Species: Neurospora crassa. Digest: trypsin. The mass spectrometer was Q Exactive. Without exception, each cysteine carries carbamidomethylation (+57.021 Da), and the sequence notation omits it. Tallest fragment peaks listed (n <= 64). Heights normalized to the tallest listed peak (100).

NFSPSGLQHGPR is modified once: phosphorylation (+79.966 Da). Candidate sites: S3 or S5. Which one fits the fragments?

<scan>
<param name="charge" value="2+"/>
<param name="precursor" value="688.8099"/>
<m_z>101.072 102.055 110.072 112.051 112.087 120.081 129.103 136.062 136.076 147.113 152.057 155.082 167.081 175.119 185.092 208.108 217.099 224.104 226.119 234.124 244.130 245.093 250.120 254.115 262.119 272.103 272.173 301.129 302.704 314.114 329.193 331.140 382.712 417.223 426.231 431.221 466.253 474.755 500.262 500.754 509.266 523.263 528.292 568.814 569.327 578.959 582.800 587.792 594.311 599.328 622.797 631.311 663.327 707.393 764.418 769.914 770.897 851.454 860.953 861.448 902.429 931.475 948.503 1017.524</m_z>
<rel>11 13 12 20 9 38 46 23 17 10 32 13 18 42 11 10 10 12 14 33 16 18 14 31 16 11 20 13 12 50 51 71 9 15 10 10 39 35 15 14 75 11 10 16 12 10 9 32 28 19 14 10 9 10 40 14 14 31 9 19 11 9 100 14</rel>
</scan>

The ions y9++ at 474.755, y8 at 851.454 and y9 at 948.503 fit S3 and not S5. The position is S3, as in NFS[Phospho]PSGLQHGPR.

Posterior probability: 99%
Identified fragments: 101.072 = Imm-Q; 110.072 = Imm-H; 112.087 = Imm-R-NH3; 120.081 = Imm-F; 155.082 = GP internal; 167.081 = PS-H2O internal; 175.119 = y1; 185.092 = PS internal; 234.124 = a2; 245.093 = b2-NH3; 262.119 = b2; 272.173 = y2; 329.193 = y3; 331.140 = b3-H3PO4; 382.712 = y7++; 417.223 = y8-H2O++; 426.231 = y8++; 466.253 = y4; 474.755 = y9++; 509.266 = y10-H3PO4++; 582.800 = y11-H3PO4++; 594.311 = y5; 707.393 = y6; 764.418 = y7; 851.454 = y8; 931.475 = y9-NH3; 948.503 = y9; 1017.524 = y10-H3PO4